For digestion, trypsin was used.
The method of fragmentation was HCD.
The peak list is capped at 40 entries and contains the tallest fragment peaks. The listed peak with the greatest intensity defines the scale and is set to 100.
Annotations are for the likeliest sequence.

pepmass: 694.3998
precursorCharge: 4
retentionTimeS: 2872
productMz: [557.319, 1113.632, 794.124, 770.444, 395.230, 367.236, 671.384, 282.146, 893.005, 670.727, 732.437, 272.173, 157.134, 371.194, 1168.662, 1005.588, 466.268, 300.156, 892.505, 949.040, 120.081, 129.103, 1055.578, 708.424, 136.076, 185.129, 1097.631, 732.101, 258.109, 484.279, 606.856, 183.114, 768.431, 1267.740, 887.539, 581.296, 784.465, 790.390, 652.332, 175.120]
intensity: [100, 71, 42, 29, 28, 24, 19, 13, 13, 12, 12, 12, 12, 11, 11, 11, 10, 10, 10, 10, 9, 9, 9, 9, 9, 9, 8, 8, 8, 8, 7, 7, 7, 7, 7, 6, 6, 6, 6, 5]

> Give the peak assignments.
175.120 y1; 887.539 y7; 1113.632 y9; 557.319 y9²⁺; 606.856 y10²⁺; 892.505 y15²⁺; 949.040 y16²⁺; 1005.588 y17²⁺; 670.727 y17³⁺; 708.424 y18³⁺; 732.101 y19³⁺; 770.444 y20³⁺; 794.124 y21³⁺; 282.146 b3; 395.230 b4; 466.268 b5; 581.296 b6; 652.332 b7; 183.114 a2; 367.236 a4; 157.134 int AL-CO; 185.129 int AL; 258.109 int ADA; 300.156 int LAD; 371.194 int ALAD; 732.437 y19³⁺+i; 893.005 y15²⁺+i

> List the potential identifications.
{"[-17.0265]-QVALADAILINKTDLVPEEDVKKLR": "99%"}

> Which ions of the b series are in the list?
b3, b4, b5, b6 and b7.

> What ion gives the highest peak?
It is y9²⁺ at m/z 557.319: the last 9 residues (PEEDVKKLR), charge 2+.